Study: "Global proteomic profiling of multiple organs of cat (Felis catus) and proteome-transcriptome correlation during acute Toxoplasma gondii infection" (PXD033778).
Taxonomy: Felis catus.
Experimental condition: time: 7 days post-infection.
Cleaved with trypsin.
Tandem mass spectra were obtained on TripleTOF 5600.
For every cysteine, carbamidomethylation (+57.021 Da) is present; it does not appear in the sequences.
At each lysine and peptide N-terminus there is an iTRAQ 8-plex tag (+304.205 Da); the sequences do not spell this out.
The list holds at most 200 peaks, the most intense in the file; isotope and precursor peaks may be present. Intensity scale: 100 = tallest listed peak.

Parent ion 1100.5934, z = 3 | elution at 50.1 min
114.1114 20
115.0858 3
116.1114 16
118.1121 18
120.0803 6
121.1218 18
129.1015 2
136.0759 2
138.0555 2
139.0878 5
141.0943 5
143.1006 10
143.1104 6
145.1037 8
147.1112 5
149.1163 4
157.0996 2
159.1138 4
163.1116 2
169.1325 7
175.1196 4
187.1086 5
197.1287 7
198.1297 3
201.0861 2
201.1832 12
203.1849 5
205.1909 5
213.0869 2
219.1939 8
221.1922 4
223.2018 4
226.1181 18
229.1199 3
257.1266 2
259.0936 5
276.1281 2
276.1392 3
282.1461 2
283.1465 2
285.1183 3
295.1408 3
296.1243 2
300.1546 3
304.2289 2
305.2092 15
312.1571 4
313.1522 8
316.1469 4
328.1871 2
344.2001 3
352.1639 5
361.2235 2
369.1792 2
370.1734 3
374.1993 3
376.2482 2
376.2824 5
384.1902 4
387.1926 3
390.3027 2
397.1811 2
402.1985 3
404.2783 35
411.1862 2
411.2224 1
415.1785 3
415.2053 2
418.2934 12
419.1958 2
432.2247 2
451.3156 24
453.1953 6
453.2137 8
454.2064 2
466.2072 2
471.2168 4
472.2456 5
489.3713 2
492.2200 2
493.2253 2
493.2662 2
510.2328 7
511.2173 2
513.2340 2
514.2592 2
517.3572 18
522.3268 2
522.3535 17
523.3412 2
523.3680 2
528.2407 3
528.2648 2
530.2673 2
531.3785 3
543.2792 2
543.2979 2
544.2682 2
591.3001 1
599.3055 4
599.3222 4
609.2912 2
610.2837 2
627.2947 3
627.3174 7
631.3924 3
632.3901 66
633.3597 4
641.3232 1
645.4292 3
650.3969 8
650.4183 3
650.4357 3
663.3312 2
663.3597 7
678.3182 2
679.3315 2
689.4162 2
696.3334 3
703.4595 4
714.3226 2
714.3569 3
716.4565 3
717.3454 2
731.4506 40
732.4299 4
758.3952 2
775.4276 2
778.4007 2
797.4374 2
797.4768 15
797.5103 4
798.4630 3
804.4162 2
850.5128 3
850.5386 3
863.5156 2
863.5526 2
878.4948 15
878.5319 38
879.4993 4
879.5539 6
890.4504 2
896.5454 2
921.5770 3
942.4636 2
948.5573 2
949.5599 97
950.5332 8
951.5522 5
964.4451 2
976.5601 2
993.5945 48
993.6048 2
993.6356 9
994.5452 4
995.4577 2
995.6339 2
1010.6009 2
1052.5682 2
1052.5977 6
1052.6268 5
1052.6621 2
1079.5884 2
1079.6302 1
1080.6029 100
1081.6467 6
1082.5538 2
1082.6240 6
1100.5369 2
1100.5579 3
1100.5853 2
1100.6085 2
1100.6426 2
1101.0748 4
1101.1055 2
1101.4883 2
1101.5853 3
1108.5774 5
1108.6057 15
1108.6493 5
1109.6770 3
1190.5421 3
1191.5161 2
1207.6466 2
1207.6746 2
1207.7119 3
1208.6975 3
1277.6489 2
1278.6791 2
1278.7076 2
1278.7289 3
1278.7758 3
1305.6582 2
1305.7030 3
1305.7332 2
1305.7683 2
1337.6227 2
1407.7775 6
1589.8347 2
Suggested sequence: VIDVFAMPQSGTGVSVEAVDPVFQAK
Posterior probability: 99%
Not ruled out: nothing close
Theoretical neutral mass: 3298.7733 Da | Error: -4.5 ppm | Bond coverage: 19 of 25 | From protein: MPN domain-containing protein (PSMD14, A0ABI7Y6G0) | Protein positions: 69-94 | Residues whose order the peaks leave open: P8-Q9, S10-V14, S15-V16
Interpreted peaks:
114.1114: tag reporter
116.1114: tag reporter
118.1121: tag reporter
121.1218: tag reporter
159.1138: int VS-CO
169.1325: int PV-CO
187.1086: int VS
197.1287: int PV
201.0861: int EA
213.0869: int DP
226.1181: int PQ
300.1546: int VEA
305.2092: cleaved tag
316.1469: int SVE
328.1871: int IDV
376.2824: a1
404.2783: b1
411.2224: int VDPV
415.1785: int EAVD
451.3156: y1
471.2168: int PQSGT
489.3713: a2
517.3572: b2
522.3535: y2
528.2407: int PQSGTG
632.3901: b3
650.4183: y3
703.4595: a4
731.4506: b4
797.4374: y12^2
797.4768: y4
878.5319: b5
896.5454: y5
949.5599: b6
976.5601: y6-NH3
993.5945: y6
1080.6029: b7
1100.5853: parent^3
1108.6057: y7
1207.7119: y8
1278.7289: y9
1305.7030: b9
1407.7775: y10
1589.8347: b13-H2O